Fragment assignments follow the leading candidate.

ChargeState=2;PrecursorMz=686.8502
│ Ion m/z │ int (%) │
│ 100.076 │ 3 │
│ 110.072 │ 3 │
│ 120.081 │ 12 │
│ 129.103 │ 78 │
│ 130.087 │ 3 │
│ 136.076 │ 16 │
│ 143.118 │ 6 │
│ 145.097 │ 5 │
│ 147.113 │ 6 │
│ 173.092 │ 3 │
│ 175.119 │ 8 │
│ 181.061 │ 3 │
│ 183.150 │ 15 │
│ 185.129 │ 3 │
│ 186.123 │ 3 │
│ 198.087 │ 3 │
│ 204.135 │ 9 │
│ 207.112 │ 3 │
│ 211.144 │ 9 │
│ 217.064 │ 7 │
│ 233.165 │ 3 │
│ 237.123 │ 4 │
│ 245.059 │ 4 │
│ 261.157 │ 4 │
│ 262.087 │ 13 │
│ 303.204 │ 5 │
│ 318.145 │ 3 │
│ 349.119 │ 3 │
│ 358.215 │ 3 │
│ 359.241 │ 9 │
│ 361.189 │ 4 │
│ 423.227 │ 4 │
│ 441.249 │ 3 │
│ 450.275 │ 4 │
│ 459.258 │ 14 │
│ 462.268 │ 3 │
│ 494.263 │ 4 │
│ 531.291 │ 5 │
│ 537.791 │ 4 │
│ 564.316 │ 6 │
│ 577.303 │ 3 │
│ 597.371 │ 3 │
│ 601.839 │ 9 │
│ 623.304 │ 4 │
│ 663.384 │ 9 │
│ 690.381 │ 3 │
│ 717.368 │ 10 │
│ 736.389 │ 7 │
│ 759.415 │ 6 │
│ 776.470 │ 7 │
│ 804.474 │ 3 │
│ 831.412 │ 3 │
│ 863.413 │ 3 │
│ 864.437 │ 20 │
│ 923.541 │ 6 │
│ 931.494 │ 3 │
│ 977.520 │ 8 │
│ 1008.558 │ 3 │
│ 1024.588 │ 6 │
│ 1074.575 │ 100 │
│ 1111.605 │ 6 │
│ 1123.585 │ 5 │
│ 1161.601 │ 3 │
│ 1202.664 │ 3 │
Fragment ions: imm(F) at 120.08; y1-H2O+ at 129.10; y1-NH3+ at 130.09; y1+ at 147.11; y2-H2O+ at 186.12; b2-CH4SO+ at 198.09; y2+ at 204.14; b2-NH3+ at 245.06; b2+ at 262.09; y3+ at 303.20; b3+ at 349.12; y4+ at 450.28; y8++ at 462.27; y5+ at 564.32; y6+ at 663.38; y7+ at 776.47; y8+ at 923.54; y9+ at 1024.59
Hits:
- M[Oxidation]NSTFIVNFVGK, probability 99%
Matched intensity: 34%
Bonds covered: 10 of 11
Protein match: Glycine cleavage system transcriptional repressor (VC_1249, Q9KSK7)
Precursor neutral mass: 1371.686 Da
Residues whose order the peaks leave open: M1-N2
Probable second peptide in the scan: ATYTQTHM[Oxidation]DFIIEAFEK (3+, m/z 687.66): b2+ at 173.09; y3+ at 423.23; y4+ at 494.26; y5+ at 623.30; y6+ at 736.39

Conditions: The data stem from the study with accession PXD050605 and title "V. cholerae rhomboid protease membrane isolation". The sample comes from Vibrio cholerae O1 biovar El Tor str. N16961. The peptides result from digestion with trypsin. Data were collected on Orbitrap Fusion Lumos.